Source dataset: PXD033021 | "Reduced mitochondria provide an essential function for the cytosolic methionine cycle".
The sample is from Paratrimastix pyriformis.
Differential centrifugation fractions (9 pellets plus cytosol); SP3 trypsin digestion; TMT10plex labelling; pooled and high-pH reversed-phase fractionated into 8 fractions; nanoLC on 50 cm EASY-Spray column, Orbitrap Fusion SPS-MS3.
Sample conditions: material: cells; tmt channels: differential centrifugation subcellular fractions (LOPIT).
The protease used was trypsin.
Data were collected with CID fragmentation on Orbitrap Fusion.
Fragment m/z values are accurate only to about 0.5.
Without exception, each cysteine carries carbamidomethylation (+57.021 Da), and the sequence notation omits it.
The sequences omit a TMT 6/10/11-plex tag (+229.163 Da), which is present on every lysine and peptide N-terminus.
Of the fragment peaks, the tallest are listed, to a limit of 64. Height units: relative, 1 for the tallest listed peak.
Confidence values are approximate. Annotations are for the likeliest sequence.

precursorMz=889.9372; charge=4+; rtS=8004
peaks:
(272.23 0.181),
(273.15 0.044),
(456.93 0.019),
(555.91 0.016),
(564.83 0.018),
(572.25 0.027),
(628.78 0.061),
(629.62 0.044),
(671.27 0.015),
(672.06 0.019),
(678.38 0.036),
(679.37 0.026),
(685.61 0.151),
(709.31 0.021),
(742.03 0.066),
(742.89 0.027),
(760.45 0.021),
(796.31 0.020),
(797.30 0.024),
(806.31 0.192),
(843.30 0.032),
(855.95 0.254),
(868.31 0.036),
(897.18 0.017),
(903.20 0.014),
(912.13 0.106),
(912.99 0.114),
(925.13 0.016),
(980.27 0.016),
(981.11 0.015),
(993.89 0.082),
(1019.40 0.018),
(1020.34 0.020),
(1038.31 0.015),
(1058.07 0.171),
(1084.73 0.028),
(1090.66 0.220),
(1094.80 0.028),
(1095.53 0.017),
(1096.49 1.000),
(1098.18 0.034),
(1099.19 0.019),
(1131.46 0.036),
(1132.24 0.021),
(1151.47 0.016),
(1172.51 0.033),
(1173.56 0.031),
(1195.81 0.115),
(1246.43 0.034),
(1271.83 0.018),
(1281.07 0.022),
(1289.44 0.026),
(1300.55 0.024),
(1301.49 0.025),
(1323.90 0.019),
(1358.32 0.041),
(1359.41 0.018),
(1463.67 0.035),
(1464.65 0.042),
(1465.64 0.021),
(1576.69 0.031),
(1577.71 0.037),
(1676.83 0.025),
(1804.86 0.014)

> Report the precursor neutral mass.
3555.720 Da, where the mass equals 4 times (m/z − 1.00728).

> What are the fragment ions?
272.23 y2, 843.30 y7, 1094.80 y18(2+), 678.38 b4, 628.78 b9(2+), 685.61 b10(2+), 742.03 b11(2+), 806.31 b12(2+), 855.95 b13(2+), 912.13 b14(2+), 993.89 b15(2+), 1131.46 b17(2+), 1289.44 b20(2+), 1464.65 b11-18, 1576.69 b25-18(2+), 1465.64 b11-18 isotope

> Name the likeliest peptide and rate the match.
ETFAPHSQEILQVLYQFQTSHPEDDDPR
ID confidence: confident, 99%
Other possibilities: none in contention

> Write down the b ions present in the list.
b4, b9, b10, b11, b12, b13, b14, b15, b17 and b20.

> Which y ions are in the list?
y2, y7 and y18.

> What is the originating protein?
Ran-binding protein 6 (PAPYR_8082, A0ABQ8UEQ8), residues 679 to 706.

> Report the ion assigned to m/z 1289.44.
What appears at m/z 1289.44 is b20(2+), namely the first 20 residues (ETFAPHSQEILQVLYQFQTS), charge 2+.